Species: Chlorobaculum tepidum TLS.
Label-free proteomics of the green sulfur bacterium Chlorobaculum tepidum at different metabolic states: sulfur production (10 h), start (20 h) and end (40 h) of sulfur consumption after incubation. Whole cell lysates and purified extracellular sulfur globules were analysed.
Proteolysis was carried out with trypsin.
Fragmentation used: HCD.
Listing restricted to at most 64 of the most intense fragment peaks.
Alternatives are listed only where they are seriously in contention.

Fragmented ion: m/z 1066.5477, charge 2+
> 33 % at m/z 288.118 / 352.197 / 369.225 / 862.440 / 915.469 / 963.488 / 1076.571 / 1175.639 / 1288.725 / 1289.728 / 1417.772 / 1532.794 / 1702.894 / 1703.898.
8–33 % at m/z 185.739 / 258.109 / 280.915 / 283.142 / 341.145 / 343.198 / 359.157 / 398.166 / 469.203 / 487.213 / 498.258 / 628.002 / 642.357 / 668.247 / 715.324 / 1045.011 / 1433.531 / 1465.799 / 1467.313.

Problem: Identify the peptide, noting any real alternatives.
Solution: TADAAGIDEIVITGYTATPPR
Posterior probability: 99%

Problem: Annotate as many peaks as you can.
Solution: 369.23 y3 | 642.36 y6 | 862.44 y8 | 963.49 y9 | 1076.57 y10 | 1175.64 y11 | 1288.73 y12 | 1417.77 y13 | 1532.79 y14 | 1702.89 y16 | 288.12 b3 | 359.16 b4 | 487.21 b6 | 715.32 b8 | 352.20 y3-NH3 | 341.15 b4-H2O | 469.20 b6-H2O | 258.11 internal ADA | 1289.73 y12 M+1 | 1703.90 y16 M+1

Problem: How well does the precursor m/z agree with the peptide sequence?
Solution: With a calculated m/z of 1066.5471, the error comes to +0.5 ppm.

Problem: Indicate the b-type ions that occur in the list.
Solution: b3, b4, b6 and b8.